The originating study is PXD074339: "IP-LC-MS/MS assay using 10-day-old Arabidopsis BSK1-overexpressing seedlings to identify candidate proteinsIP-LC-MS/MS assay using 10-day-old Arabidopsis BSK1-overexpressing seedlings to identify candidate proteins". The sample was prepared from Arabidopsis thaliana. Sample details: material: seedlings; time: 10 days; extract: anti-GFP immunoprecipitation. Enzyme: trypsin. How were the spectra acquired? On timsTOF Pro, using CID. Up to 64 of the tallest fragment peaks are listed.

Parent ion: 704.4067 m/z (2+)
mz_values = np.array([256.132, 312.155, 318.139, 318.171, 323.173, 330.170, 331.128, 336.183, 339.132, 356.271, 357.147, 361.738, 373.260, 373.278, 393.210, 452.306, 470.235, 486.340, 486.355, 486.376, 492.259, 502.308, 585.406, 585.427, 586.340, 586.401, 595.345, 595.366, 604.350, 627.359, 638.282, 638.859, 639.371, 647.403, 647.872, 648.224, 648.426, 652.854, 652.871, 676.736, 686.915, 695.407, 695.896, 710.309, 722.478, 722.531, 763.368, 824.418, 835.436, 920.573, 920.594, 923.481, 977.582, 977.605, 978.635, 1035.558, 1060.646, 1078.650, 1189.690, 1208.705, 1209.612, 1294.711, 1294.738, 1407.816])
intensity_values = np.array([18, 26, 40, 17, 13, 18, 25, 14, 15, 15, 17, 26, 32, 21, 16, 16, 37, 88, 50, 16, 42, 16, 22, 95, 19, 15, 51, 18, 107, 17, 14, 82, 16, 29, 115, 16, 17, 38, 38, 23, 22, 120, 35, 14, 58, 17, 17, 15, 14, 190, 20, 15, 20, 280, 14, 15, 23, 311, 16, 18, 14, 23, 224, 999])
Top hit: ISETGPTHVLVVR
Posterior probability: 99%
PTMs: none; Formula: C62H106N18O19; Theoretical neutral mass: 1406.7882 Da; Precursor error: +7.6 ppm; Matched intensity: 64%; Bond coverage: 9 of 12; Precursor neutral mass: 1406.799 Da; Residues whose order the peaks leave open: P6-T7, V11-R13
Ion assignments: precursor = 1407.816, y10 = 1078.650, y8 = 920.573, precursor-18^2+ = 695.407, y12^2+ = 647.872, y11^2+ = 604.350, y4 = 486.340, y12-18^2+ = 638.859, y6 = 722.478, y11-18^2+ = 595.345, b5-18 = 470.235, precursor-17^2+ = 695.896, y3 = 373.260, y6^2+ = 361.738, b3-18 = 312.155, y12 = 1294.711, y10-18 = 1060.646, y5 = 585.406, y9 = 977.582, internal TGP = 256.132, b3 = 330.170, y11-18 = 1189.690, b10 = 1035.558